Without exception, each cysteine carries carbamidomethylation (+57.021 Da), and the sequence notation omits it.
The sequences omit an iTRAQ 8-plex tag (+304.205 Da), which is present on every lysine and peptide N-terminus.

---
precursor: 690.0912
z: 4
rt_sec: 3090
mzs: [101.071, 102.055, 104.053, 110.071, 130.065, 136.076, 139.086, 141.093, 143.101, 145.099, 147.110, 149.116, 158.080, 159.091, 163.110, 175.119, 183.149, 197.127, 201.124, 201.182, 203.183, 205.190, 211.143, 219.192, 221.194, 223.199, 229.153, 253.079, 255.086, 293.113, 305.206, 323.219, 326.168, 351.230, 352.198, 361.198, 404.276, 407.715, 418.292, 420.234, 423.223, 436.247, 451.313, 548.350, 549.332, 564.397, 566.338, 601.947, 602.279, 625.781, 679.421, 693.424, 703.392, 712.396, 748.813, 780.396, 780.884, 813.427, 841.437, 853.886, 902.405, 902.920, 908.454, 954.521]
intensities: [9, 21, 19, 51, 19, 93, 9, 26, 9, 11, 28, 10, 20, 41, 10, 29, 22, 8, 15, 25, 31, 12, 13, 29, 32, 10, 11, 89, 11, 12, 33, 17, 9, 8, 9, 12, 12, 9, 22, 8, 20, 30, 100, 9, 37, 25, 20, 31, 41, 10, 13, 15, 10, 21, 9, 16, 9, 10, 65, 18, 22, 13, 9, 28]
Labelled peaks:
  451.313 y1
  136.076 imm Y
  841.437 b4
  110.071 imm H
  602.279 y13(3+) isotope
  549.332 b2
  601.947 y13(3+)
  436.247 b1
  954.521 b5
  902.405 y13(2+)
  712.396 b3
  102.055 imm E
  566.338 y2
  104.053 imm M
  853.886 y12(2+)
  703.392 y3
  625.781 y8(2+)
  101.071 imm Q
  748.813 y10(2+)
  407.715 y4-17(2+)
  326.168 int. PLD
  352.198 y3(2+)
Candidate: MLYELPPLDMGSCDQHN(deam)K (confidence 99%)
Chemical formula: C105[13C]14H189N29[15N]2O37S3 | Theoretical neutral mass: 2756.3433 Da | Intensity explained: 46% | Cleavages seen: 11 of 17 | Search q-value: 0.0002 | Source protein: Uncharacterized protein (C7M84_022160, A0A3R7PF32) | Precursor neutral mass: 2756.336 Da | Order taken from the database: P7-L8, D9-M10, G11-Q15

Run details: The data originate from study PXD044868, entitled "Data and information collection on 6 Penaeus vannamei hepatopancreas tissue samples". Organism of origin: Penaeus vannamei. Experimental condition: material: hepatopancreas; treatment: white spot syndrome virus infection; time: 12 h post infection. Protein digestion was performed with trypsin. Instrument: Q Exactive HF.